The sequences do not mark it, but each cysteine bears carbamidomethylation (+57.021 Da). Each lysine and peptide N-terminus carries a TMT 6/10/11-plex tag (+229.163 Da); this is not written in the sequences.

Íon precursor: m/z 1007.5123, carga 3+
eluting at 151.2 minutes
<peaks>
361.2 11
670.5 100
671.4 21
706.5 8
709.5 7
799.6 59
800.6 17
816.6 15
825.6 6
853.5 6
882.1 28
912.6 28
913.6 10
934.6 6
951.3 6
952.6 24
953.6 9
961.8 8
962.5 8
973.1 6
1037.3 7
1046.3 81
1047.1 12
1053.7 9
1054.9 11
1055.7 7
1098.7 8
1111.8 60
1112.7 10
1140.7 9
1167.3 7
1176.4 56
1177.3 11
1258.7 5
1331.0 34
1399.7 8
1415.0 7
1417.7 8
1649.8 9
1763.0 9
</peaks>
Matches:
1) EFAEFVTSNYTMLCSVLEPVISVR, probability 0.99
Modifications: only the fixed ones | Calculated mass: 3019.5238 Da | Matched intensity: 90% | Backbone bonds with an ion: 13 of 23 | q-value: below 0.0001 | Source protein: Ras GTPase-activating protein nGAP (RASAL2, Q9UJF2) | Organism: Homo sapiens | Observed mass: 3019.515 Da
Explained peaks:
* 361.2 = y3
* 670.5 = y6
* 671.4 = y6 13C
* 706.5 = b4
* 709.5 = b10++
* 799.6 = y7
* 800.6 = y7 13C
* 816.6 = b12-H2O++
* 853.5 = b5
* 882.1 = b13++
* 912.6 = y8
* 913.6 = y8 13C
* 934.6 = b6-H2O
* 952.6 = b6
* 953.6 = b6 13C
* 961.8 = b14++
* 1046.3 = b16-H2O++
* 1053.7 = b7
* 1054.9 = b16++
* 1098.7 = y10
* 1111.8 = b17++
* 1140.7 = b8
* 1167.3 = b18-H2O++
* 1176.4 = b18++
* 1258.7 = y11
* 1331.0 = b21++
* 1399.7 = b10-H2O
* 1415.0 = b23-H2O++
* 1417.7 = b10
* 1649.8 = b12
* 1763.0 = b13

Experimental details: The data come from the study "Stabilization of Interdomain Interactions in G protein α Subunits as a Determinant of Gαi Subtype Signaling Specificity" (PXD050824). Organism of origin: Homo sapiens. Cleavage enzyme: trypsin. For these measurements the instrument was Orbitrap Fusion and fragmentation was done by CID. Fragment masses are of low resolution, good to about 0.5 m/z.